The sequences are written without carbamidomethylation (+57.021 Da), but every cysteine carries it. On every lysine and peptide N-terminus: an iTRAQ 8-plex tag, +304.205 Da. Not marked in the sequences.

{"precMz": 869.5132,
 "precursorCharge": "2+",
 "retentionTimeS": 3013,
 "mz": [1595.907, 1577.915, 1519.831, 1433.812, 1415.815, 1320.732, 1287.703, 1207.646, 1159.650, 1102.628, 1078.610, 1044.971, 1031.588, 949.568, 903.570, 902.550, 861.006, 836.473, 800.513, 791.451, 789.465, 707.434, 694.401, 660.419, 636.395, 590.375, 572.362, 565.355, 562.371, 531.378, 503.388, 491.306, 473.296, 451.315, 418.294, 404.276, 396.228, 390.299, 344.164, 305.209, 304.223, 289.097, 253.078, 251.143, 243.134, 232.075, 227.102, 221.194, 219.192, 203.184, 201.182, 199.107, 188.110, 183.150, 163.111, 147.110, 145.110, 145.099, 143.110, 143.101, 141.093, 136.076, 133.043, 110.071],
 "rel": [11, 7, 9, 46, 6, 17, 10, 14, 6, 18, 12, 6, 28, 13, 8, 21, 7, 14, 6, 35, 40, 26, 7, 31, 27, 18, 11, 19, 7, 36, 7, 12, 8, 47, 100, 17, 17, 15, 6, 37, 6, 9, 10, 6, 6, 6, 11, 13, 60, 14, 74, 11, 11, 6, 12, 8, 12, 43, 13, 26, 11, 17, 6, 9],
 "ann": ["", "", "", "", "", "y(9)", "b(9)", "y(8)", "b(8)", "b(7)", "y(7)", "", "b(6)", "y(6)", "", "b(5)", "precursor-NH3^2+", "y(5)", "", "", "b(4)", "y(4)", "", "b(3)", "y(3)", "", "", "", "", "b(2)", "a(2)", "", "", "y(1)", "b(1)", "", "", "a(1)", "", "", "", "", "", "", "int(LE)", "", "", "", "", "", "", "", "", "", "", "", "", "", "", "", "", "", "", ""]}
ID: LLEELEAGQK (prob. 0.99)
Molecular formula: C63[13C]14H132N18[15N]2O24; Precursor mass error: -0.9 ppm; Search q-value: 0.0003; Source protein: UBC core domain-containing protein (C7M84_007616, A0A423TBP9); Residues whose order the peaks leave open: none

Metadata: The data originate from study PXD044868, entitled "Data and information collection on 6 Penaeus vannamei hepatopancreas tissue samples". Organism: Penaeus vannamei. Experimental condition: material: hepatopancreas; treatment: white spot syndrome virus infection; time: 12 h post infection. Peptides were produced with trypsin as the protease. Acquisition was done on Q Exactive HF.